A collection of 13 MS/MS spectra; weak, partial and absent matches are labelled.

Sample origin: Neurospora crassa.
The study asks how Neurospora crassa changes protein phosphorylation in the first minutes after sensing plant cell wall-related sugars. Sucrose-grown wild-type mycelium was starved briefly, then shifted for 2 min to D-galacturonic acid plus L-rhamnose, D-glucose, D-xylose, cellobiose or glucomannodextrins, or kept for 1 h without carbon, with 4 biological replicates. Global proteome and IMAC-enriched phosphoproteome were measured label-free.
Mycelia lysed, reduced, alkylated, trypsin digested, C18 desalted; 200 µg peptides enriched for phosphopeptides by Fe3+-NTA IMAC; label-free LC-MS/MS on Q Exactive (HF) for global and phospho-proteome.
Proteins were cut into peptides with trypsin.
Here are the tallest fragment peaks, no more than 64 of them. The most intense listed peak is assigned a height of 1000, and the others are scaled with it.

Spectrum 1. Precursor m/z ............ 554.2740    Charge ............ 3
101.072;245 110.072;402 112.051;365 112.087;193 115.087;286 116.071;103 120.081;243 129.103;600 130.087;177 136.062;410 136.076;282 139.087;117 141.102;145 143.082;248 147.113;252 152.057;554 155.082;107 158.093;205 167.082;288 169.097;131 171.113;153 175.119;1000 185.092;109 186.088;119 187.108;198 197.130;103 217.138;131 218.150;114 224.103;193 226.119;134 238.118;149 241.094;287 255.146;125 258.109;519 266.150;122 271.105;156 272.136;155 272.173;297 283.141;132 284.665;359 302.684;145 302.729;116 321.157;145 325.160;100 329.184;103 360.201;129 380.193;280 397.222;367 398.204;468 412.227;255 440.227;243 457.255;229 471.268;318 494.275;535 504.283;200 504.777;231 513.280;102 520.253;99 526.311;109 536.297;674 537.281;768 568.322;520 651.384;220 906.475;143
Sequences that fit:
#1 LGQGTSIAS[Phospho]PTPPAQR (85%)
Calculated mass: 1659.7981 Da
Intensity explained: 19%
Protein match: Uncharacterized protein (NCU08709, Q1K8W1)
Measured neutral mass: 1659.800 Da
Residues the ladder does not order: L1-G2, Q3-T11, P13-Q15
What each peak is: 175.119 [y1] | 568.322 [y5] | 284.665 [y5++] | 471.268 [y4] | 101.072 [Q immonium] | 158.093 [y1-NH3] | 112.087 [R-NH3 immonium] | 171.113 [b2] | 906.475 [y9-H3PO4]

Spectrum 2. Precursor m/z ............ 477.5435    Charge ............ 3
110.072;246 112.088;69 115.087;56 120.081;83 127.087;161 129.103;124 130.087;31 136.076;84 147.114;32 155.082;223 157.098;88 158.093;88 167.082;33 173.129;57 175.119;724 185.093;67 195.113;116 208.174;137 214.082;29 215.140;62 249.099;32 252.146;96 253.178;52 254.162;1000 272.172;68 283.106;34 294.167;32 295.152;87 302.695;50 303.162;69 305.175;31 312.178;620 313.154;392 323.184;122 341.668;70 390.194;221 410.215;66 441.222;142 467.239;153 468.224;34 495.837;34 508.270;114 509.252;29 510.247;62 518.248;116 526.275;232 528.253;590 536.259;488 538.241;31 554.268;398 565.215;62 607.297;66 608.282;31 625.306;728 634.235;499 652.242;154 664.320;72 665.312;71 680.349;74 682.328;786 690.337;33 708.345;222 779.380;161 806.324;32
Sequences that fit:
#1 RPS[Phospho]SGSPGPSEHR (80%)
#2 RPSS[Phospho]GSPGPSEHR (20%)
Protein match: Pyridoxamine 5'-phosphate oxidase N-terminal domain-containing protein (NCU00590, Q7SI61)
Measured neutral mass: 1429.609 Da
What each peak is (top candidate): 254.162 [b2] | 682.328 [y6] | 625.306 [y5] | 175.119 [y1] | 312.178 [y2] | 528.253 [y4] | 634.235 [b6-H2O] | 554.268 [b6-H3PO4] | 313.154 [y5++] | 110.072 [H immonium] | 155.082 [int PG] | 708.345 [b8-H3PO4] | 390.194 [y7++] | 779.380 [y7] | 127.087 [int PG-CO] | 652.242 [b6] | 467.239 [b5-H3PO4] | 441.222 [y3] | 323.184 [b3-H3PO4] | 158.093 [y1-NH3] | 157.098 [int SP-CO] | 295.152 [y2-NH3] | 664.320 [y6-H2O] | 341.668 [y6++] | 112.088 [R-NH3 immonium] | 185.093 [int SP] | 410.215 [b4-H3PO4] | 607.297 [y5-H2O] | 510.247 [y4-H2O] | 565.215 [b5] | 167.082 [int SP-H2O] | 806.324 [b8] | 294.167 [y2-H2O] | 608.282 [y5-NH3]

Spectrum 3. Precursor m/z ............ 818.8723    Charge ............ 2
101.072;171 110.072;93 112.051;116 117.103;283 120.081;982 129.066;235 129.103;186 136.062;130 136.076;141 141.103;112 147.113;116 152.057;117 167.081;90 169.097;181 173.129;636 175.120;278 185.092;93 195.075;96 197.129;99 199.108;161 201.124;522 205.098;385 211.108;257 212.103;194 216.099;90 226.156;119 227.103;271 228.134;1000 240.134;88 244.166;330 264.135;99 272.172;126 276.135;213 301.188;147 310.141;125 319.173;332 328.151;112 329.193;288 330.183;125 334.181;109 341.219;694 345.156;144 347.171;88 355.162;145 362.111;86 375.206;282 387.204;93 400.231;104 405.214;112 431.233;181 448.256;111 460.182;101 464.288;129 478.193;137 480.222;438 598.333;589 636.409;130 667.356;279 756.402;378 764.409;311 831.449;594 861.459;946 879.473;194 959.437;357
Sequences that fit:
#1 SLFGASDPPS[Phospho]PTAGPR (99%)
Calculated mass: 1635.7294 Da
Intensity explained: 49%
Protein match: Phospholipid-binding protein (NCU02026, Q1K923)
Measured neutral mass: 1635.730 Da
Residues the ladder does not order: S1-L2, F3-G4, A5-D7, P8-S10, P11-T12
What each peak is: 120.081 [F immonium] | 861.459 [y9-H3PO4] | 173.129 [a2] | 598.333 [y6] | 201.124 [b2] | 480.222 [y9++] | 205.098 [int FG] | 959.437 [y9] | 764.409 [y8-H3PO4] | 329.193 [y3] | 667.356 [y7-H3PO4] | 175.120 [y1] | 129.066 [int GA] | 276.135 [int FGA] | 431.233 [y9-H3PO4++] | 101.072 [int GA-CO] | 199.108 [int PT] | 272.172 [y2] | 330.183 [b3-H2O] | 310.141 [int DPP] | 405.214 [b4] | 400.231 [y4] | 387.204 [b4-H2O] | 216.099 [int GAS] | 362.111 [int PPS[Phospho]]

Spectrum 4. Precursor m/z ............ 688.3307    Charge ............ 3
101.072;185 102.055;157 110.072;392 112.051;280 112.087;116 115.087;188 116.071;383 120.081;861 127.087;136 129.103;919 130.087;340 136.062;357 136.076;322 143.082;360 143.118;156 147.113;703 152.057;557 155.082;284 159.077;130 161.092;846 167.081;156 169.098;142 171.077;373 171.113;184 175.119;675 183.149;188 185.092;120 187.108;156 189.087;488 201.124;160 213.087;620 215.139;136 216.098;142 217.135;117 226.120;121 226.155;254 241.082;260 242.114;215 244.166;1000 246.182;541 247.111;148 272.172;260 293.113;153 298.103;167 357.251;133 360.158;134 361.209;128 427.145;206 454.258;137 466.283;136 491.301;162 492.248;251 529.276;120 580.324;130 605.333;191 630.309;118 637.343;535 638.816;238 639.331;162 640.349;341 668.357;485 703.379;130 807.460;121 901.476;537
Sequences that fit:
#1 TSSTAS[Phospho]IPLSHPTPDTSKR (45%)
#2 TSS[Phospho]TASIPLSHPTPDTSKR (20%)
#3 TSST[Phospho]ASIPLSHPTPDTSKR (15%)
#4 TS[Phospho]STASIPLSHPTPDTSKR (5%)
Protein match: Uncharacterized protein (NCU08420, Q7SBY8)
Measured neutral mass: 2061.970 Da
What each peak is (top candidate): 161.092 [a2] | 175.119 [y1] | 901.476 [y8] | 189.087 [b2] | 668.357 [y12++] | 110.072 [H immonium] | 171.077 [b2-H2O] | 491.301 [y4] | 703.379 [y6] | 630.309 [b7-H3PO4] | 112.087 [R-NH3 immonium]

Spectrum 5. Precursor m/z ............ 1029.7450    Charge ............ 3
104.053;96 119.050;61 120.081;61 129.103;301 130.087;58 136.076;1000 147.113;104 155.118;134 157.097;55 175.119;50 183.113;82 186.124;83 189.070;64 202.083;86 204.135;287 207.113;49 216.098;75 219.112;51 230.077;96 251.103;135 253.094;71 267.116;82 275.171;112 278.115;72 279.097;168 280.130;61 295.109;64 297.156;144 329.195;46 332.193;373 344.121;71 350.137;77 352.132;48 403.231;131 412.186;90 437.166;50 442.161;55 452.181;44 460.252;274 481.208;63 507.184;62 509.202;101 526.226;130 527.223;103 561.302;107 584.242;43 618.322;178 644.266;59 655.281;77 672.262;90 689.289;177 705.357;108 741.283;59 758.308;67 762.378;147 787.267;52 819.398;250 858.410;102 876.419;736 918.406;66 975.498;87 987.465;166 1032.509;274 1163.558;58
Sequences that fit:
#1 S[Phospho]INDNYSYNSSSAYDYMGVGGGSGTGAGAGK (98%)
Calculated mass: 3086.2237 Da
Intensity explained: 80%
Protein match: GAT domain-containing protein (NCU01927, V5IQM5)
Measured neutral mass: 3086.213 Da
Residues the ladder does not order: S1-Y6, S7-Y16, G18-V19
What each peak is: 136.076 [Y immonium] | 876.419 [y12] | 332.193 [y4] | 129.103 [y1-H2O] | 204.135 [y2] | 460.252 [y6] | 1032.509 [y14] | 819.398 [y11] | 618.322 [y8] | 689.289 [b6-H3PO4] | 279.097 [int YD] | 762.378 [y10] | 297.156 [b3-H3PO4] | 251.103 [int YS] | 403.231 [y5] | 526.226 [b5-H3PO4] | 275.171 [y3] | 705.357 [y9] | 561.302 [y7] | 147.113 [y1] | 858.410 [y12-H2O] | 230.077 [int ND] | 104.053 [M immonium] | 412.186 [b4-H3PO4] | 202.083 [int NS] | 186.124 [y2-H2O] | 183.113 [b2-H3PO4] | 350.137 [int AYD] | 216.098 [int GTG] | 278.115 [int NY] | 253.094 [a2] | 344.121 [int NDN] | 189.070 [int MG] | 507.184 [int NDNY] | 1163.558 [y15] | 130.087 [y1-NH3] | 157.097 [int GV] | 442.161 [int YDY] | 787.267 [b6] | 437.166 [int SAYD] | 352.132 [int YMG] | 452.181 [int SYNS]

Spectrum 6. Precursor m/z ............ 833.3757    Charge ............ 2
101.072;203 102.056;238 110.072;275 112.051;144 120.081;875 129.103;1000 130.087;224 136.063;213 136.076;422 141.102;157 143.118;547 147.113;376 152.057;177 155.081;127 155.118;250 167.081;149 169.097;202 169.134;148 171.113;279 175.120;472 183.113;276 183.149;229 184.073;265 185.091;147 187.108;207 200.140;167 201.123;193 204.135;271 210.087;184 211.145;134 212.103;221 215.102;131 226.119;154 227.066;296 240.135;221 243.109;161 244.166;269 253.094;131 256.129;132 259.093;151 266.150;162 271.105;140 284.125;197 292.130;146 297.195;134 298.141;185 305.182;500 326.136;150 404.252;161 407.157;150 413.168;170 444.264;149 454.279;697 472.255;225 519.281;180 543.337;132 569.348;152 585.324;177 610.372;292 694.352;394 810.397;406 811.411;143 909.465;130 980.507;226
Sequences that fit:
#1 GINSS[Phospho]FAVYQDVTGK (50%)
#2 GINS[Phospho]SFAVYQDVTGK (50%)
Protein match: Ketol-acid reductoisomerase, mitochondrial (ilv-2, P38674)
Measured neutral mass: 1664.737 Da
What each peak is (top candidate): 129.103 [y1-H2O] | 120.081 [F immonium] | 143.118 [a2] | 305.182 [y3] | 136.076 [Y immonium] | 810.397 [y7] | 147.113 [y1] | 171.113 [b2] | 204.135 [y2] | 980.507 [y9] | 130.087 [y1-NH3] | 187.108 [y2-NH3] | 101.072 [Q immonium] | 519.281 [y5] | 404.252 [y4] | 407.157 [int YQD] | 909.465 [y8]

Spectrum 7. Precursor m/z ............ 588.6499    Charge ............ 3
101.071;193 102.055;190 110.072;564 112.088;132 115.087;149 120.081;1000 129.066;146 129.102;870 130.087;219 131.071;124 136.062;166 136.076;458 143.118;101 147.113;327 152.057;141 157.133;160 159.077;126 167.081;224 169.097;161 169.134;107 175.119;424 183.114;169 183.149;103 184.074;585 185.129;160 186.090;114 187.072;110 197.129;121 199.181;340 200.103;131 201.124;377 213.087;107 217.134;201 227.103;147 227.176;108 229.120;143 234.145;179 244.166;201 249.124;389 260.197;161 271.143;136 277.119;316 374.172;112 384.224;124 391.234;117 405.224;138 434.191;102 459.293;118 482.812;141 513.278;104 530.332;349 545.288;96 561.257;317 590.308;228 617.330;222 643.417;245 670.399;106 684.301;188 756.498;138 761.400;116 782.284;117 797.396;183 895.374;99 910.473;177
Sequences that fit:
#1 TNS[Phospho]RNELLLLAAQIK (60%)
#2 T[Phospho]NSRNELLLLAAQIK (40%)
Protein match: BUD3 (bud3, Q7S8N5)
Measured neutral mass: 1762.928 Da
What each peak is (top candidate): 129.102 [y1-H2O] | 530.332 [y5] | 147.113 [y1] | 643.417 [y6] | 130.087 [y1-NH3] | 101.071 [Q immonium] | 102.055 [E immonium] | 684.301 [b6-H3PO4] | 797.396 [b7-H3PO4] | 910.473 [b8-H3PO4] | 260.197 [y2] | 756.498 [y7] | 112.088 [R-NH3 immonium] | 459.293 [y4] | 782.284 [b6] | 895.374 [b7]

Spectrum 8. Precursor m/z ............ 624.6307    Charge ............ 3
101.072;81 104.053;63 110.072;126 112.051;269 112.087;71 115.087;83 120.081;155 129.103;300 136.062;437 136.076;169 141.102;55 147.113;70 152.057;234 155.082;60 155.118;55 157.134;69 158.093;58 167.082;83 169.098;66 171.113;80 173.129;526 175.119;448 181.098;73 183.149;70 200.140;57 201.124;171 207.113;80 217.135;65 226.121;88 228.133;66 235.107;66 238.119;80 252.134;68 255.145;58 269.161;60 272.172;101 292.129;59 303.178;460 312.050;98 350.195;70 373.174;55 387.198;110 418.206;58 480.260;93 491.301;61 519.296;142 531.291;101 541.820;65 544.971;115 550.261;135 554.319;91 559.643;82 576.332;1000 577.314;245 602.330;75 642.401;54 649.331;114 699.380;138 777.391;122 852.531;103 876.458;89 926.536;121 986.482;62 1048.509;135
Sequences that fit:
#1 KAGYVPTASMS[Phospho]PALDQR (60%)
#2 KAGYVPTAS[Phospho]MSPALDQR (35%)
Protein match: Cell polarity protein (NCU00622, Q7SI30)
Measured neutral mass: 1870.870 Da
What each peak is (top candidate): 303.178 [y2] | 175.119 [y1] | 136.076 [Y immonium] | 120.081 [b3-H2O++] | 519.296 [b5] | 699.380 [y6] | 531.291 [y4] | 101.072 [Q immonium] | 602.330 [y5] | 112.087 [R-NH3 immonium] | 350.195 [y6++] | 104.053 [M immonium] | 986.482 [y9-H3PO4] | 491.301 [a5] | 292.129 [int AGY] | 418.206 [y3] | 158.093 [y1-NH3] | 200.140 [b2]

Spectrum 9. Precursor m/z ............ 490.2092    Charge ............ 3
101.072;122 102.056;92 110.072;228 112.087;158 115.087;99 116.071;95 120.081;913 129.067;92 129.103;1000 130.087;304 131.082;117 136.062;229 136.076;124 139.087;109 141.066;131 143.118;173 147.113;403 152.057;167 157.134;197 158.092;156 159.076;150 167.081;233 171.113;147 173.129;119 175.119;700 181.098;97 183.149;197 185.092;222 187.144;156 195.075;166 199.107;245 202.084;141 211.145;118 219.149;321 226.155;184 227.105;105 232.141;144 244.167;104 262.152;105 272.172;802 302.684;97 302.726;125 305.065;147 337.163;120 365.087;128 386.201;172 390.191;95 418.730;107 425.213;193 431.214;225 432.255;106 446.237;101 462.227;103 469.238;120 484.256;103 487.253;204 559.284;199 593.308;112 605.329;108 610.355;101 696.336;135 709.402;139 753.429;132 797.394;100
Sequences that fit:
#1 VFNSSGT[Phospho]PDAHEK (65%)
#2 VFNS[Phospho]SGTPDAHEK (15%)
#3 VFNSS[Phospho]GTPDAHEK (10%)
Protein match: DUF7624 domain-containing protein (NCU02606, V5IRH4)
Measured neutral mass: 1467.606 Da
What each peak is (top candidate): 129.103 [y1-H2O] | 120.081 [F immonium] | 147.113 [y1] | 219.149 [a2] | 130.087 [y1-NH3] | 110.072 [H immonium] | 696.336 [y6] | 484.256 [y4] | 390.191 [y7-H3PO4++] | 102.056 [E immonium]

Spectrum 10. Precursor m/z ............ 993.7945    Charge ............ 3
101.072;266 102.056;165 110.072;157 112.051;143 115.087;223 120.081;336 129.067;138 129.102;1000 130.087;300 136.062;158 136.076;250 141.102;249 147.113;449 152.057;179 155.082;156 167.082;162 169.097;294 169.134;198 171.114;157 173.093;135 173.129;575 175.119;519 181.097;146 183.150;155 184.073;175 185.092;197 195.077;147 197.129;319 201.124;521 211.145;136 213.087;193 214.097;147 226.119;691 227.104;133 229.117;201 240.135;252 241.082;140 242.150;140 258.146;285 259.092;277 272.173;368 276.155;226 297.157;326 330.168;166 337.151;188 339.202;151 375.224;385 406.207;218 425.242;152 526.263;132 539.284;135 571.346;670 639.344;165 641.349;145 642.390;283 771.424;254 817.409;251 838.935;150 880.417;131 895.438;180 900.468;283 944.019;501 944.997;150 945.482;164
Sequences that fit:
#1 TVEEPQALEETAAVET[Phospho]SDVEEAPVVEK (45%)
#2 TVEEPQALEETAAVETS[Phospho]DVEEAPVVEK (40%)
Protein match: Uncharacterized protein (NCU01283, V5IMD1)
Measured neutral mass: 2978.362 Da
What each peak is (top candidate): 129.102 [y1-H2O] | 571.346 [y5] | 173.129 [a2] | 201.124 [b2] | 147.113 [y1] | 375.224 [y3] | 297.157 [int PQA] | 130.087 [y1-NH3] | 258.146 [y2-H2O] | 642.390 [y6] | 900.468 [y8] | 101.072 [Q immonium] | 771.424 [y7] | 276.155 [y2] | 330.168 [b3] | 102.056 [E immonium] | 425.242 [int PVVE] | 242.150 [int AAV] | 539.284 [int PQALE]

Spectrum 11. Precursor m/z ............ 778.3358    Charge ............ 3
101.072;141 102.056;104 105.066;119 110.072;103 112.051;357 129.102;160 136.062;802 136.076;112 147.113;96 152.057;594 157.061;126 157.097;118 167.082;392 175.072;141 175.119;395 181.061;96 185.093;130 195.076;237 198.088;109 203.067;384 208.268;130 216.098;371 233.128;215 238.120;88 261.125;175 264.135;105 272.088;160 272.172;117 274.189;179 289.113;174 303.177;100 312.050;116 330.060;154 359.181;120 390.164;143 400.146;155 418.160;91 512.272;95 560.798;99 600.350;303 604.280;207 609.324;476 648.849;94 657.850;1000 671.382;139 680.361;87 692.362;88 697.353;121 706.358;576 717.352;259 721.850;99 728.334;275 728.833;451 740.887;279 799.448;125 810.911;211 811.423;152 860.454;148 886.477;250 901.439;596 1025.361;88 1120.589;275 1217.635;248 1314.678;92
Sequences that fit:
#1 SDSQVS[Phospho]APS[Phospho]PPPHSQAPGGLTR (90%)
#2 SDS[Phospho]QVSAPS[Phospho]PPPHSQAPGGLTR (5%)
Calculated mass: 2331.9886 Da
Intensity explained: 37%
Protein match: Rho guanyl nucleotide exchange factor (rgf3, V5IQ08)
Measured neutral mass: 2331.986 Da
Residues the ladder does not order: S1-D2, S3-Q4, V5-S9, P17-T21
What each peak is (top candidate): 657.850 [y13++] | 609.324 [y12++] | 175.119 [y1] | 203.067 [b2] | 600.350 [y6] | 740.887 [y15-H3PO4++] | 1120.589 [y11] | 886.477 [y9] | 1217.635 [y12] | 272.088 [b3-H2O] | 400.146 [b4-H2O] | 390.164 [a4] | 101.072 [Q immonium] | 175.072 [a2] | 671.382 [y7] | 799.448 [y8] | 110.072 [H immonium] | 560.798 [y11++] | 512.272 [y10++] | 648.849 [y13-H2O++] | 1314.678 [y13] | 418.160 [b4] | 692.362 [y14-H3PO4++]

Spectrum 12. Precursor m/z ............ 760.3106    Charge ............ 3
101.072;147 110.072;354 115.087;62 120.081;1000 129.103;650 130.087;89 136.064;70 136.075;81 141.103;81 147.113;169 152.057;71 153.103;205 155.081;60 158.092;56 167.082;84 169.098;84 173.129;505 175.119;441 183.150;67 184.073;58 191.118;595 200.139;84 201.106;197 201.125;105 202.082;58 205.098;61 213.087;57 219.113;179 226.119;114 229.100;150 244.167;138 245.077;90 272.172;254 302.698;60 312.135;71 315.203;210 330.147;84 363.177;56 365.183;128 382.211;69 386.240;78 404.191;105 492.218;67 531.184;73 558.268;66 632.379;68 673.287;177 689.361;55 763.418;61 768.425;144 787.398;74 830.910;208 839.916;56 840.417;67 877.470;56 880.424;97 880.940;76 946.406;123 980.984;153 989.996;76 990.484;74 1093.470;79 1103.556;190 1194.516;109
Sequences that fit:
#1 TVDELAAWQSSHSS[Phospho]FNS[Phospho]PR (10%)
#2 TVDELAAWQSSHS[Phospho]S[Phospho]FNSPR (5%)
#3 TVDELAAWQSSHS[Phospho]SFNS[Phospho]PR (5%)
#4 TVDELAAWQS[Phospho]SHSS[Phospho]FNSPR (5%)
Measured neutral mass: 2277.910 Da
What each peak is (top candidate): 120.081 [F immonium] | 173.129 [a2] | 175.119 [y1] | 110.072 [H immonium] | 272.172 [y2] | 101.072 [Q immonium] | 201.125 [b2] | 558.268 [b5] | 158.092 [y1-NH3]

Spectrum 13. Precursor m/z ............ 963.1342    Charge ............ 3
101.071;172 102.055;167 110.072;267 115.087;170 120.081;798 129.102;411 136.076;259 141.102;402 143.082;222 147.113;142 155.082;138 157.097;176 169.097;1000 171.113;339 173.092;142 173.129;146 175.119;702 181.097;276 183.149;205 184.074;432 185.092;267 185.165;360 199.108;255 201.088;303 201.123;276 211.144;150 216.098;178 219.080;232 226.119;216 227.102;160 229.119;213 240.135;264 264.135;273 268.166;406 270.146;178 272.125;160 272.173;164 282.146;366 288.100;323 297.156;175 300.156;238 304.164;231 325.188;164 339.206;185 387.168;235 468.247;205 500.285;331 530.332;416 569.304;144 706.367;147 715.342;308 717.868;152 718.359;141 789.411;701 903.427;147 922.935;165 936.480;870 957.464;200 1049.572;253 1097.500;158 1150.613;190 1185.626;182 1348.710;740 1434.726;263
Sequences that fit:
#1 SMS[Phospho]VTNISTPAVAEAPTTLFGSDLIER (45%)
#2 SMSVT[Phospho]NISTPAVAEAPTTLFGSDLIER (20%)
#3 SMSVTNIST[Phospho]PAVAEAPTTLFGSDLIER (10%)
#4 SMSVTNIS[Phospho]TPAVAEAPTTLFGSDLIER (10%)
Protein match: Rho GTPase activator Rga (NCU07688, V5INV2)
Measured neutral mass: 2886.381 Da
What each peak is (top candidate): 936.480 [y8] | 120.081 [F immonium] | 1348.710 [y12] | 175.119 [y1] | 789.411 [y7] | 530.332 [y4] | 268.166 [int PAV] | 282.146 [int VAE-H2O] | 288.100 [b3-H3PO4] | 715.342 [b7-H3PO4] | 1049.572 [y9] | 300.156 [int VAE] | 387.168 [b4-H3PO4] | 219.080 [b2] | 304.164 [y2] | 468.247 [int PAVAE] | 957.464 [precursor-NH3+++] | 1150.613 [y10] | 339.206 [int PAVA] | 270.146 [int TPA] | 102.055 [E immonium] | 272.125 [int AEA] | 903.427 [b9-H3PO4]